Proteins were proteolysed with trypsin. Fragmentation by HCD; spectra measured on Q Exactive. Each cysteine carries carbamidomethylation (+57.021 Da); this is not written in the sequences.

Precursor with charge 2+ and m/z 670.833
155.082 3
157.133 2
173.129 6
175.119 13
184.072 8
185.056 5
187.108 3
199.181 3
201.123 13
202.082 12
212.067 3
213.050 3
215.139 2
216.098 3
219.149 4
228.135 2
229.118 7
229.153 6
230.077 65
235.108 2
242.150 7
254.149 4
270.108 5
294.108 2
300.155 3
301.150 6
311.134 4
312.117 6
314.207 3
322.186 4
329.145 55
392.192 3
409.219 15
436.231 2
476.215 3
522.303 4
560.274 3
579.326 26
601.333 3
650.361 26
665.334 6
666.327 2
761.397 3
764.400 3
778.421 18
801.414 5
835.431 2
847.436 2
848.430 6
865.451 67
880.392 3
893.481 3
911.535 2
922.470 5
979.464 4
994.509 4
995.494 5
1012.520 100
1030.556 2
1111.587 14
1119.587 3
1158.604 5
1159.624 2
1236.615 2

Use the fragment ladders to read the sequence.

A neutral mass of 1339.651 Da follows from the precursor at m/z 670.833 with charge 2+.

The y series goes from the C-terminus, and its starting value is water plus a proton (19.018):
y1 175.119: +156.101 = R
y2 322.186: +147.067 = F
y3 409.219: +87.033 = S
y4 522.303: +113.084 = L/I
y5 579.326: +57.023 = G
y6 650.361: +71.035 = A
y7 778.421: +128.060 = Q
y8 865.451: +87.030 = S
y9 1012.520: +147.069 = F
y10 1111.587: +99.067 = V
Subtracting the last y ion from MH+: 229.07 = a gap consistent with D + N

b series, reading in from the N-terminus, initial value a proton (1.007):
b2 230.077: +229.070 = a gap consistent with D + N
b3 329.145: +99.068 = V
b4 476.215: +147.070 = F

Sequence with mass gaps: <gap 229.070>VFSQAGLSFR. Read L as L or I.

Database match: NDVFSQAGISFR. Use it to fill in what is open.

229.070: ND, 229.070 by calculation
Peptide mass: 1339.652 Da (calculated).

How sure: 0.99
Fragment matches: 175.119 = y1, 322.186 = y2, 409.219 = y3, 522.303 = y4, 579.326 = y5, 650.361 = y6, 778.421 = y7, 865.451 = y8, 1012.520 = y9, 1111.587 = y10, 230.077 = b2, 329.145 = b3, 476.215 = b4, 392.192 = y3-NH3, 761.397 = y7-NH3, 847.436 = y8-H2O, 848.430 = y8-NH3, 994.509 = y9-H2O, 995.494 = y9-NH3, 212.067 = b2-H2O, 213.050 = b2-NH3, 311.134 = b3-H2O, 312.117 = b3-NH3, 202.082 = a2, 301.150 = a3, 173.129 = internal IS-CO, 201.123 = internal IS, 216.098 = internal SQ, 235.108 = internal FS, 242.150 = internal AGI